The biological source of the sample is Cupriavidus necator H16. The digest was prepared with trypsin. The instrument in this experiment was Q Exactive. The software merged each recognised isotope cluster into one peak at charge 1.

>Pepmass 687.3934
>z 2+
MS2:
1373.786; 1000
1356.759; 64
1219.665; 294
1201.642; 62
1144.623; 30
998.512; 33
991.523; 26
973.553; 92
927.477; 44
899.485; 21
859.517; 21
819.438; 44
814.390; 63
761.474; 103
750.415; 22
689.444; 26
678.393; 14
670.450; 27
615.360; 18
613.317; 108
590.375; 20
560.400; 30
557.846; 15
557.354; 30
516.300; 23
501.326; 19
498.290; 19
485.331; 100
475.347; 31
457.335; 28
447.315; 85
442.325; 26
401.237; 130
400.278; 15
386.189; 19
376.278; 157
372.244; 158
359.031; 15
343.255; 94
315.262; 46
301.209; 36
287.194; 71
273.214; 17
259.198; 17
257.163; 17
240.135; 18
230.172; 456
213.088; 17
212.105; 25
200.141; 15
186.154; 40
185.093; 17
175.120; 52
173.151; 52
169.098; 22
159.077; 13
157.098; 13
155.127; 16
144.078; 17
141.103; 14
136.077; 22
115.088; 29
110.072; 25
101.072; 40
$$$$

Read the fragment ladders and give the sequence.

Since the precursor at m/z 687.3934 has charge 2+, its neutral mass is 1372.772 Da.

From a start of water plus a proton (19.018), the y ions read from the C-terminal end:
y1 376.278: +357.260 = K(+229.16)
y2 447.315: +71.037 = A
y3 560.400: +113.085 = L/I
y5 761.474: +201.074 = possibly N + S (order not shown)
y7 973.553: +212.079 = possibly D + P (order not shown)
Delta mass, final y ion to intact peptide (MH+): 400.23 = possibly G + N, after taking off the terminal +229.16 (order not shown)

Reading the b ions from the N-terminus, with a proton (1.007) as the start:
b1 287.194: +286.187 = G with the terminal +229.16
b2 401.237: +114.043 = N
b3 498.290: +97.053 = P
b4 613.317: +115.027 = D
b6 814.390: +201.073 = possibly N + S (order not shown)
b7 927.477: +113.087 = L/I
b8 998.512: +71.035 = A
Gap between the last b ion and the whole peptide (MH+, less water): 357.26 = K(+229.16)

Sequence with mass gaps: [TMT6plex]-GNPD[201.073]LAK[TMT6plex]. L is written for L/I.

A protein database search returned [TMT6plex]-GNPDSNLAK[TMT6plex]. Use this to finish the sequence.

SN accounts for the 201.073 gap (calc. 201.075).
The whole peptide comes to 1372.772 Da, against 1372.772 measured.

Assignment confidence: 99%
Fragment annotation: 230.172 [intact tag]; 259.198 [a1]; 287.194 [b1]; 376.278 [y1]; 401.237 [b2]; 447.315 [y2]; 498.290 [b3]; 560.400 [y3]; 613.317 [b4]; 678.393 [precursor-H2O 2+]; 761.474 [y5]; 814.390 [b6]; 899.485 [a7]; 927.477 [b7]; 973.553 [y7]; 998.512 [b8]; 1373.786 [precursor]